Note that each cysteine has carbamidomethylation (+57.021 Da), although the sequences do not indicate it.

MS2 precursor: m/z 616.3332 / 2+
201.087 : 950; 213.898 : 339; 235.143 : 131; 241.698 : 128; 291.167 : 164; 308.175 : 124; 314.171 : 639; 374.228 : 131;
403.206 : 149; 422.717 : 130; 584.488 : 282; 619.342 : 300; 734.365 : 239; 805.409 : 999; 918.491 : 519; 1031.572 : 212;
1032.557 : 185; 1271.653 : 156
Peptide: AEIIADK(lac)QSGK - 85%
Mass error: +5.1 ppm; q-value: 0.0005; Species: Homo sapiens; Order taken from the database: A1-E2, K7-Q8, S9-K11
Peak assignments: y3 291.167, y5 619.342, y6 734.365, y7 805.409, y7^2+ 403.206, y8 918.491, y9 1031.572, b2 201.087, b3 314.171

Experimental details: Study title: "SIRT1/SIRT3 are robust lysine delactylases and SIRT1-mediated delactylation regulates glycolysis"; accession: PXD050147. Sample source (organism): Homo sapiens. Recorded for this sample: strain: HepG2; material: cells; health: hepatoblastoma; genotype: wild type; extract: lysine lactylation peptide enrichment (pan anti-Kla). The sample was digested using trypsin. Instrument = Q Exactive HF; fragmentation = HCD.